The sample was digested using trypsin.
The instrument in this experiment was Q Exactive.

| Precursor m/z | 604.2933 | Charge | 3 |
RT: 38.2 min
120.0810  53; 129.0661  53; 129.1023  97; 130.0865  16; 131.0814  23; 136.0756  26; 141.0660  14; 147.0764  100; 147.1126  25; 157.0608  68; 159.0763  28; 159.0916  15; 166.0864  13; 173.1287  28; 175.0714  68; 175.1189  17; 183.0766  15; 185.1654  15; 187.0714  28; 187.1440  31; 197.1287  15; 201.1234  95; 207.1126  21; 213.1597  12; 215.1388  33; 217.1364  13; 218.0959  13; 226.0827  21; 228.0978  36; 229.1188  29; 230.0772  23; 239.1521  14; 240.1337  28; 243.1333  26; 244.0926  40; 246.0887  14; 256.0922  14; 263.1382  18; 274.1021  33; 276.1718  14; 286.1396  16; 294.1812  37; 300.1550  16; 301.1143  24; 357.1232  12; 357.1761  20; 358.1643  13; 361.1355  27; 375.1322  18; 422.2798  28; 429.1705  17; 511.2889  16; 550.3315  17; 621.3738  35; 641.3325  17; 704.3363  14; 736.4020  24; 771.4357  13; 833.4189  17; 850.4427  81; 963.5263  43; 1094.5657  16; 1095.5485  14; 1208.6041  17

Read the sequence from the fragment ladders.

The precursor m/z of 604.2933 at charge 3+ translates to a neutral mass of 1809.858 Da.

The y ions, taken from the C-terminus, build up from water plus a proton (19.018):
y1 147.1126: +128.0948 = K
y2 294.1812: +147.0686 = F
y3 422.2798: +128.0986 = K
y4 550.3315: +128.0517 = Q
y5 621.3738: +71.0423 = A
y6 736.4020: +115.0282 = D
y7 850.4427: +114.0407 = N
y8 963.5263: +113.0836 = L/I
y9 1094.5657: +131.0394 = M
y10 1208.6041: +114.0384 = N
Subtracting the last y ion from MH+: 602.26 = an unread stretch

From the N-terminus, the b series, with one proton (1.007) as its origin:
b2 175.0714: +174.0641 = maybe A + C, or S + S; order not shown
b ion 361.1355: +186.0641 = maybe W, or A + D, or E + G; order not shown

Given the precursor mass, the b ion at 361.1355 and the y ion at 1208.6041 break bonds that are 242.13 apart: maybe E + L/I, or K + N; order not shown

From these steps alone: [174.0641 Da][186.0641 Da][242.13 Da]NMLNDAQKFK. Any L could be I.

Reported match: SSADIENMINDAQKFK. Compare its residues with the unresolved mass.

174.0641 = SS (calculated 174.064)
186.0641 = AD (calculated 186.064)
242.13 = IE (calculated 242.127)
Whole peptide: calculated 1809.857 Da, measured 1809.858.

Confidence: confident
Assigned peaks: 120.0810 [imm F], 129.1023 [y(1)-H2O], 130.0865 [y(1)-NH3], 147.0764 [a(2)], 147.1126 [y(1)], 157.0608 [b(2)-H2O], 175.0714 [b(2)], 228.0978 [b(3)-H2O], 256.0922 [SAD-H2O internal], 274.1021 [SAD internal], 276.1718 [y(2)-H2O], 294.1812 [y(2)], 300.1550 [ADI internal], 301.1143 [NDA internal], 357.1232 [ENM-H2O internal], 357.1761 [IEN internal], 361.1355 [b(4)], 375.1322 [ENM internal], 422.2798 [y(3)], 429.1705 [NDAQ internal], 550.3315 [y(4)], 621.3738 [y(5)], 736.4020 [y(6)], 833.4189 [y(7)-NH3], 850.4427 [y(7)], 963.5263 [y(8)], 1094.5657 [y(9)], 1208.6041 [y(10)]